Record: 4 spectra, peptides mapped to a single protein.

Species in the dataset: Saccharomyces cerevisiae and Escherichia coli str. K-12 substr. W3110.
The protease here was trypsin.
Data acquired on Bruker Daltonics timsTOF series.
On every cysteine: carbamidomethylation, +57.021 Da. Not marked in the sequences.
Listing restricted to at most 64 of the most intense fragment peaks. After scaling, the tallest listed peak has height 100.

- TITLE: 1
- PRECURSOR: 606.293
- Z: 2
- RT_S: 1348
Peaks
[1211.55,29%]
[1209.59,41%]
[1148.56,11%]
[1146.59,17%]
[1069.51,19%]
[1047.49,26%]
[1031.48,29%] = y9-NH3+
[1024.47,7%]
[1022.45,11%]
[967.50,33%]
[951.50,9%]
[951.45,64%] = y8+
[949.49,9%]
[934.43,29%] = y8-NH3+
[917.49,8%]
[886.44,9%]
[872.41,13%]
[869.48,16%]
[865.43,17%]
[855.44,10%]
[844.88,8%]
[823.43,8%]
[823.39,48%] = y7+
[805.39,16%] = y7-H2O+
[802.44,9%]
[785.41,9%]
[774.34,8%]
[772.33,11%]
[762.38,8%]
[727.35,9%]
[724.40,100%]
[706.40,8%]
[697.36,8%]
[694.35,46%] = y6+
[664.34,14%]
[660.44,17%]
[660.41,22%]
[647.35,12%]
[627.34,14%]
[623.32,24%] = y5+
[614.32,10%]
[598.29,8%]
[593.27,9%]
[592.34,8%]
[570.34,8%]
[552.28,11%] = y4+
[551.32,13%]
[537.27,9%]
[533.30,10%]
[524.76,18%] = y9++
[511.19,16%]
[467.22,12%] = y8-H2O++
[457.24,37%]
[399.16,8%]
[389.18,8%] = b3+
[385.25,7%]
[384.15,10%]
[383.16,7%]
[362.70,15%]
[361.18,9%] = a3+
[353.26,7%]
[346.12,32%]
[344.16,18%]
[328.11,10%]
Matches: {"YPQEAAEFTR": "90%"}

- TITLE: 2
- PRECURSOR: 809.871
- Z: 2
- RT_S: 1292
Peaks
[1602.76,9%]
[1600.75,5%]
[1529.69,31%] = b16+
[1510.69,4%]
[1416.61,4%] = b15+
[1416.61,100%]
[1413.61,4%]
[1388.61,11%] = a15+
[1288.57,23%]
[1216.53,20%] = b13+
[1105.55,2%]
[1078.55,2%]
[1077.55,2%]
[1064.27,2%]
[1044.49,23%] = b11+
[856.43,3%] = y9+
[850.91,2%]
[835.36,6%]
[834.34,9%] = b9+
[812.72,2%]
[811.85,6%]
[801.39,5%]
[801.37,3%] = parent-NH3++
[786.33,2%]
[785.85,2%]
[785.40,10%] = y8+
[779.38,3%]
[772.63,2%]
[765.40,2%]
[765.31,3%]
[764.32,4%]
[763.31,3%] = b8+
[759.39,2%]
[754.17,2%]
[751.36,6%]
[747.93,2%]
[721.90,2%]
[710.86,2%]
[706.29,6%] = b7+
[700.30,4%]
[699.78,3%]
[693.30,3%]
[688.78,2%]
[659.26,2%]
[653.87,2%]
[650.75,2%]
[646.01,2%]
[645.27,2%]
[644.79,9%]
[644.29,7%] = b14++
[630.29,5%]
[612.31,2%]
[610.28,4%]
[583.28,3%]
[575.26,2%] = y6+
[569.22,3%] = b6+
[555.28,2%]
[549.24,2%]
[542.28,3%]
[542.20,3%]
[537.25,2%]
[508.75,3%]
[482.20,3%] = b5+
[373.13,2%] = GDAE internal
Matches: {"AGTHDSHGAPLGDAEIA": "99%"}

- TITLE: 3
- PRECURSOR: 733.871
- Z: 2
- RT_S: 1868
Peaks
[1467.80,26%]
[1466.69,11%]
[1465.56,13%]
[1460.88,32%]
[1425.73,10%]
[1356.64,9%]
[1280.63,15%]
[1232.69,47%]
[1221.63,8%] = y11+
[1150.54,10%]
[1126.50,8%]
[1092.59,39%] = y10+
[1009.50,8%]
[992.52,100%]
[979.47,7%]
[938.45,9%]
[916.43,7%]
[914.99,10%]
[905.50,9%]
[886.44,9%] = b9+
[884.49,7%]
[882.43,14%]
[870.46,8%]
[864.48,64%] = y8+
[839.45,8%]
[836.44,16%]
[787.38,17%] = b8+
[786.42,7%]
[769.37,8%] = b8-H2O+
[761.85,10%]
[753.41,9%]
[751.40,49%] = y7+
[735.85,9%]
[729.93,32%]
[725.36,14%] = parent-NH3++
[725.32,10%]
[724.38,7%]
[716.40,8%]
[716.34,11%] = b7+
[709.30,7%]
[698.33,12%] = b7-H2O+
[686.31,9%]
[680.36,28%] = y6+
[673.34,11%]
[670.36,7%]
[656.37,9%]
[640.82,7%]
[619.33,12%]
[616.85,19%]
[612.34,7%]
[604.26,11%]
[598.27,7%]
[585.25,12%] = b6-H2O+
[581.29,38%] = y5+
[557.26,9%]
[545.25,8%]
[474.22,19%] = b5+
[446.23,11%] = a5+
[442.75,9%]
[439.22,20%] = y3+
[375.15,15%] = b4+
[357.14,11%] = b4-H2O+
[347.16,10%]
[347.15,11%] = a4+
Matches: {"TGSEVELAVAAYEK": "99%"}

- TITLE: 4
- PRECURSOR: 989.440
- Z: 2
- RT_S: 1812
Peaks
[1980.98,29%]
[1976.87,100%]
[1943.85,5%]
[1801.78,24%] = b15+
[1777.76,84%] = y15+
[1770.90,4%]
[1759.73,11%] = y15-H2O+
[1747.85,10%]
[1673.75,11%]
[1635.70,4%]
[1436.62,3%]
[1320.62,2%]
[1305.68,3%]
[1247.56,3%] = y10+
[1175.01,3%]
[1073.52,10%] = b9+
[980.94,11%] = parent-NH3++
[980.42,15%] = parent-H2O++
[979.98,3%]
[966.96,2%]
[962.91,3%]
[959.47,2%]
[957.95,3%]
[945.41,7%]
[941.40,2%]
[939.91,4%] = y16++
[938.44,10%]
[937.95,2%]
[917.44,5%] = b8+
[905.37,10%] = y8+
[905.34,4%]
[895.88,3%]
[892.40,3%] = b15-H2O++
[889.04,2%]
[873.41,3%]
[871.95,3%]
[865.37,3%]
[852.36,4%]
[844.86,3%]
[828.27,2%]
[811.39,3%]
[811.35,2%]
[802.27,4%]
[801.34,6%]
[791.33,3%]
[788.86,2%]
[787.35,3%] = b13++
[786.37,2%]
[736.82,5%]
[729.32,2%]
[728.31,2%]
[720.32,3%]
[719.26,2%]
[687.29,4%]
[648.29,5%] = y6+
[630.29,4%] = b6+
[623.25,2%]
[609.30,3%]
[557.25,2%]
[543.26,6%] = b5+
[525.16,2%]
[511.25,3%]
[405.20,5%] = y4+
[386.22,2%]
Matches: {"VTPNMSTWRPCDQVESA": "99%"}

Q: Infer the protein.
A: Transketolase 1 (tktA, P27302, Escherichia coli).

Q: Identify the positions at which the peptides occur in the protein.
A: AGTHDSHGAPLGDAEIA (255-271), YPQEAAEFTR (318-327), VTPNMSTWRPCDQVESA (484-500), TGSEVELAVAAYEK (557-570).

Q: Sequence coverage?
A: The sequence coverage is 58 of 663 residues, equal to 9%.